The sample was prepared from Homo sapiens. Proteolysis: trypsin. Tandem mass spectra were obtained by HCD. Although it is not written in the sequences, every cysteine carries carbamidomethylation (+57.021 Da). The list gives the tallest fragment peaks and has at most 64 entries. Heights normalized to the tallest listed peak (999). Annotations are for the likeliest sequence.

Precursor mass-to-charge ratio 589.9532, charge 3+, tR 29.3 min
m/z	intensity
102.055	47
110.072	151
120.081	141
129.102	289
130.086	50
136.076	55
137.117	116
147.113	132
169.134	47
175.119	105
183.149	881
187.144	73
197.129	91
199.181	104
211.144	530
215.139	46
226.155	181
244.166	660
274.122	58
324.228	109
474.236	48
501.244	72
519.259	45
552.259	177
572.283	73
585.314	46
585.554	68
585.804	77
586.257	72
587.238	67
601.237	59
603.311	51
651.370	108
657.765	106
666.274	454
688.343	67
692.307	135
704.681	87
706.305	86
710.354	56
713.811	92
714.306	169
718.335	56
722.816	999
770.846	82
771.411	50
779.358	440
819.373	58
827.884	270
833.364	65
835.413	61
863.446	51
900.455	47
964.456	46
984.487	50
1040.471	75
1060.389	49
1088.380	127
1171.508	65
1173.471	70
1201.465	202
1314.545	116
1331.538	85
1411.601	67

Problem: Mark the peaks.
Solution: 110.072: immonium H; 129.102: y1-H2O; 130.086: y1-NH3; 147.113: y1; 183.149: a2; 211.144: b2; 226.155: y2-H2O; 244.166: y2; 274.122: int(IC); 324.228: b3; 552.259: y13^3+; 586.257: y9^2+; 651.370: y5; 657.765: y10-NH3^2+; 666.274: y10^2+; 713.811: y11-H2O^2+; 714.306: y11-NH3^2+; 722.816: y11^2+; 770.846: y12-NH3^2+; 779.358: y12^2+; 819.373: y13-NH3^2+; 827.884: y13^2+; 1040.471: y8; 1171.508: y9; 1331.538: y10

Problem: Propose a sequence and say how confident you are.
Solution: IPIICMCNDRNHPK (99%)